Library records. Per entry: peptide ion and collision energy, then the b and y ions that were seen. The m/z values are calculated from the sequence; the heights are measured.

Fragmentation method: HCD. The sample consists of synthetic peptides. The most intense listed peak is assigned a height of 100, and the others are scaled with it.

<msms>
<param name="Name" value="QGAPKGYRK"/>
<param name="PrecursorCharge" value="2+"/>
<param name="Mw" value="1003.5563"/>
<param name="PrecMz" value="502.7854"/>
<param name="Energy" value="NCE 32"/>
<Mz>147.113 186.087 257.124 303.214 326.200 374.727 410.245 429.733 466.277 523.299 651.394 748.446 819.484 876.505</Mz>
<ab>10 22 29 4 4 53 14 59 4 55 22 100 16 14</ab>
<ion>"y1" "b2" "b3" "y2" "y5 2+" "y6 2+" "y7 2+" "b8 2+" "y3" "y4" "y5" "y6" "y7" "y8"</ion>
</msms>

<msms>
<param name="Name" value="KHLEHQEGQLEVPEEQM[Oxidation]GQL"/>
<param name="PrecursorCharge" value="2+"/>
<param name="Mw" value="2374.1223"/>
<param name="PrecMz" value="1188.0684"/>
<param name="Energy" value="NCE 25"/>
<Mz>266.161 379.245 464.217 508.288 592.276 645.347 721.319 773.405 902.448 947.414 956.463 959.469 1029.981 1046.482 1058.492 1087.528 1122.521 1124.021 1175.525 1200.612 1288.609 1329.655 1428.723</Mz>
<ab>3 2 5 4 7 5 4 4 8 100 6 2 12 14 5 6 27 7 3 7 2 8 25</ab>
<ion>"b2" "b3" "y4" "b4" "y5" "b5" "y6" "b6" "b7" "y8" "b16 2+" "b8" "b17 2+" "y9" "b18 2+" "b9" "b19 2+" "y19 2+" "y10" "b10" "y11" "b11" "b12"</ion>
</msms>

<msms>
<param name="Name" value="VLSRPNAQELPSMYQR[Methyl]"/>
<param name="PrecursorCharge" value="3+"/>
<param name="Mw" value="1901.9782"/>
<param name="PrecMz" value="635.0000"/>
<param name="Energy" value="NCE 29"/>
<Mz>189.135 213.160 398.195 433.746 454.737 456.293 480.257 498.267 554.809 611.297 698.329 738.426 795.382 845.920 866.484 902.462 908.466 995.527 1037.508 1108.611</Mz>
<ab>3 11 31 10 1 2 4 25 4 5 12 6 100 49 9 11 7 43 5 17</ab>
<ion>"y1" "b2" "y6 2+" "b8 2+" "y7 2+" "b4" "y3" "b9 2+" "b10 2+" "y4" "y5" "b7" "y6" "y14 2+" "b8" "y15 2+" "y7" "b9" "y8" "b10"</ion>
</msms>

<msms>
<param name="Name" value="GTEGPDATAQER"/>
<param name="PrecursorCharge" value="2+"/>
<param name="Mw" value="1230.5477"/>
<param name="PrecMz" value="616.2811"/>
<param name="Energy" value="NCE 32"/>
<Mz>159.076 175.119 288.119 304.162 345.140 432.220 442.193 444.215 472.725 503.257 537.247 557.220 604.305 675.342 790.369 800.342 887.422 944.443 1073.486</Mz>
<ab>24 11 4 9 7 16 3 66 19 40 4 2 71 55 30 2 89 100 20</ab>
<ion>"b2" "y1" "b3" "y2" "b4" "y3" "b5" "y8 2+" "y9 2+" "y4" "y10 2+" "b6" "y5" "y6" "y7" "b9" "y8" "y9" "y10"</ion>
</msms>

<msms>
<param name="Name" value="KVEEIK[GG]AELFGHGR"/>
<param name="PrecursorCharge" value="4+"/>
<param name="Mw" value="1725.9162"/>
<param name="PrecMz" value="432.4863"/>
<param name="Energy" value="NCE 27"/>
<Mz>175.119 185.103 213.614 228.171 232.140 287.148 296.156 343.690 357.213 369.199 376.868 408.212 414.563 421.243 426.221 443.730 486.256 564.799 573.289 599.340 621.341 686.373 750.384 815.416 886.453</Mz>
<ab>4 14 9 3 14 18 1 29 7 14 11 21 8 4 66 100 24 24 56 34 3 26 3 8 7</ab>
<ion>"y1" "y3 2+" "y4 2+" "b2" "y2" "y5 2+" "y8 3+" "y6 2+" "b3" "y3" "y9 3+" "y7 2+" "y10 3+" "b6 2+" "y4" "y8 2+" "b4" "y9 2+" "y5" "b5" "y10 2+" "y6" "y12 2+" "y7" "y8"</ion>
</msms>

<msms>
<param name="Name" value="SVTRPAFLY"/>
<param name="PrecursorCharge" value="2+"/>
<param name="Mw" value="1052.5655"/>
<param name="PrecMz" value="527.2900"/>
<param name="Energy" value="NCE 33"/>
<Mz>182.081 187.108 295.165 306.677 380.211 436.753 444.257 610.324 612.346 759.415 766.425 867.472 872.499</Mz>
<ab>78 10 18 2 8 6 16 2 19 100 3 32 44</ab>
<ion>"y1" "b2" "y2" "b6 2+" "b7 2+" "b8 2+" "b4" "y5" "b6" "b7" "y6" "y7" "b8"</ion>
</msms>

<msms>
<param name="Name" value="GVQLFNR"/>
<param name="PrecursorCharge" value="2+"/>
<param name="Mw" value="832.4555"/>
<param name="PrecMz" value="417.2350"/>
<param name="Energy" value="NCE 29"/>
<Mz>157.097 175.119 285.156 289.162 398.240 436.230 549.314 659.351 677.373</Mz>
<ab>37 19 26 28 2 81 92 13 100</ab>
<ion>"b2" "y1" "b3" "y2" "b4" "y3" "y4" "b6" "y5"</ion>
</msms>

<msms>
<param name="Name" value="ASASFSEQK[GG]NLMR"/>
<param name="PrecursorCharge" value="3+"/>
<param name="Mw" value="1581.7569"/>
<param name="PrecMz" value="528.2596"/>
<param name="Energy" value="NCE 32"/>
<Mz>159.076 175.119 230.114 306.159 317.146 419.243 452.245 516.766 533.286 560.282 633.817 677.333 712.851 756.367 775.424 903.483 1032.526 1119.557</Mz>
<ab>100 79 10 54 8 48 14 12 94 67 43 72 32 21 70 71 58 95</ab>
<ion>"b2" "y1" "b3" "y2" "b4" "y3" "y6 2+" "y7 2+" "y4" "y8 2+" "y9 2+" "y10 2+" "y11 2+" "y12 2+" "y5" "y6" "y7" "y8"</ion>
</msms>

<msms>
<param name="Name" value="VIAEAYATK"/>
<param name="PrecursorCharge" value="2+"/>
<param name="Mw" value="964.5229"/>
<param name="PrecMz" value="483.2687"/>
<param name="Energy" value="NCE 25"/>
<Mz>213.160 248.160 284.197 319.198 377.193 433.735 482.261 553.298 682.341 753.378 866.462</Mz>
<ab>49 3 5 4 2 4 3 8 10 100 8</ab>
<ion>"b2" "y2" "b3" "y3" "y7 2+" "y8 2+" "y4" "y5" "y6" "y7" "y8"</ion>
</msms>

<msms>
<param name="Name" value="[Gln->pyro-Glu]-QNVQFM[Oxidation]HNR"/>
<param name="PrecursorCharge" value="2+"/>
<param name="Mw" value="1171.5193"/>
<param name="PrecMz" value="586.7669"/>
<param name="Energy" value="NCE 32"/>
<Mz>175.119 226.082 287.132 289.162 325.151 360.666 424.695 426.221 453.209 474.229 531.251 573.256 600.278 720.325 747.313 848.383 884.372 947.452 998.415</Mz>
<ab>30 19 2 65 98 15 25 91 65 24 2 65 32 100 1 46 4 2 3</ab>
<ion>"y1" "b2" "y4 2+" "y2" "b3" "y5 2+" "y6 2+" "y3" "b4" "y7 2+" "y8 2+" "y4" "b5" "y5" "b6" "y6" "b7" "y7" "b8"</ion>
</msms>